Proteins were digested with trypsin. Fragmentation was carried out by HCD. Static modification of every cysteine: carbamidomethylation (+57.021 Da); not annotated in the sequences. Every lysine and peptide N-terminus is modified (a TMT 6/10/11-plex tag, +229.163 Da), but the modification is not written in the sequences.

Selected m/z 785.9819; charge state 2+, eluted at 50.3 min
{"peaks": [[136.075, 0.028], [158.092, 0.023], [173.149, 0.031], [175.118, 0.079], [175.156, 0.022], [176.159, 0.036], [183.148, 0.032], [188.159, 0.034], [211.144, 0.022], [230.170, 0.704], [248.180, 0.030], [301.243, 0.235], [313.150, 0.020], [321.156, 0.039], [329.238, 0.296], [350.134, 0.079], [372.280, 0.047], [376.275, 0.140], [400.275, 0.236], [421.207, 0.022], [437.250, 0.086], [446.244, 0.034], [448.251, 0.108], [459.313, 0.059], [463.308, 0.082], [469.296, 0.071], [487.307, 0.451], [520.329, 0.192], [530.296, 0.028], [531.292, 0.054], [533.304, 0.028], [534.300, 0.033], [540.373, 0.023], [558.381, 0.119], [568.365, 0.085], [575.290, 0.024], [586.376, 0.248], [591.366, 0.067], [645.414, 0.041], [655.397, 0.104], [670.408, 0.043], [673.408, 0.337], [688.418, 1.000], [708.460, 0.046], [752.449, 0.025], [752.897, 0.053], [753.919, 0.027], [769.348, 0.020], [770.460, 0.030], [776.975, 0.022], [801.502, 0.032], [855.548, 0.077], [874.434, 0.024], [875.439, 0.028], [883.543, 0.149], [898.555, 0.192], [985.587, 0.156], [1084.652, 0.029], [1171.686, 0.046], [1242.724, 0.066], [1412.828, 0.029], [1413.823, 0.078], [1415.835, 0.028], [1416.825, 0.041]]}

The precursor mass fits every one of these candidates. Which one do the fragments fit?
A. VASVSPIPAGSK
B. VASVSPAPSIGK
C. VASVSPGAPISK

The answer is A. Per candidate, the matched b and y ions number 18 for A, 13 for B and 14 for C.

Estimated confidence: 99%
Explained peaks:
183.148  int PI-CO
211.144  int PI
230.170  whole tag
301.243  a1
313.150  int PAGS
329.238  b1
372.280  a2
376.275  y1
400.275  b2
459.313  a3
463.308  y2
469.296  b3-H2O
487.307  b3
520.329  y3
558.381  a4
568.365  b4-H2O
586.376  b4
591.366  y4
645.414  a5
655.397  b5-H2O
670.408  y5-H2O
673.408  b5
688.418  y5
752.449  b6-H2O
770.460  b6
776.975  precursor-H2O++
801.502  y6
855.548  a7
883.543  b7
898.555  y7
985.587  y8
1084.652  y9
1171.686  y10
1242.724  y11